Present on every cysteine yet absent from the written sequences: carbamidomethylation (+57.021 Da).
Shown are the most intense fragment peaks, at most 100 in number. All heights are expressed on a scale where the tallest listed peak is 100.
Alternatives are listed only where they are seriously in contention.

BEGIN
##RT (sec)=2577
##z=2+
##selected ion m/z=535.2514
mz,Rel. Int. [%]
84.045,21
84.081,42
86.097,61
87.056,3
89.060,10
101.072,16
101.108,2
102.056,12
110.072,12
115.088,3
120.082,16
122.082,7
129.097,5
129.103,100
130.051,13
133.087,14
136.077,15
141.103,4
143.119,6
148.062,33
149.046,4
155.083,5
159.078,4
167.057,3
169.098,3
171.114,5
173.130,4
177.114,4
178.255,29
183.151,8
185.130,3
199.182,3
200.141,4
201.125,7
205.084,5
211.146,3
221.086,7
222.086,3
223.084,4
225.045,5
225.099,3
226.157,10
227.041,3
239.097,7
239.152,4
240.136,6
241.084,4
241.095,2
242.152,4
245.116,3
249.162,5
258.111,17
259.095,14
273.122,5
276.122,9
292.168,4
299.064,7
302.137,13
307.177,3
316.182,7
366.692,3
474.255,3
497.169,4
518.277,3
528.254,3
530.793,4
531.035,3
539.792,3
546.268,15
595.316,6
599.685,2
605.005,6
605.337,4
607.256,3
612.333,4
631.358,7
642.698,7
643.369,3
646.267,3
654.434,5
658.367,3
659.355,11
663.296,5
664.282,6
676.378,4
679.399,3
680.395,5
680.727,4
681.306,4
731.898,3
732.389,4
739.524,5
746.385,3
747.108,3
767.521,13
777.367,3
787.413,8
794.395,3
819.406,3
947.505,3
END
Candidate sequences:
#1 TGNFGFGIQE [firm]
Molecular formula: C48H68N12O16 | Calculated monoisotopic mass: 1068.4876 Da | Cleavages seen: 5 of 9 | Protein: Large ribosomal subunit protein uL5 (RPL11, P62913) | Residues: 102-111 | Order taken from the database: T1-G2, F4-G7
Assignments: immonium E-18 84.045, immonium L/I 86.097, immonium N 87.056, immonium Q 101.072, immonium E 102.056, immonium F 120.082, y1-18 130.051, y1 148.062, b2 159.078, y2-18 258.111, y2-17 259.095, b3 273.122, y2 276.122, b6-17 607.256, b7-18 663.296, b7-17 664.282, b7 681.306, b8-17 777.367, b8 794.395

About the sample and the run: Source organism: Homo sapiens. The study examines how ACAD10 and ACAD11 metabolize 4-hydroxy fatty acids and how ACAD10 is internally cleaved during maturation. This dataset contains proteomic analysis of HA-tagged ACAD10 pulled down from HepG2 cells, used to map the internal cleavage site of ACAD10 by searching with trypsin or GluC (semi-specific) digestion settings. Experimental condition: material: cell lysate affinity pull-down; extract: anti-HA pull-down. The protease used was Glu-C. Instrument used: Orbitrap Fusion Lumos. Fragmentation used: HCD.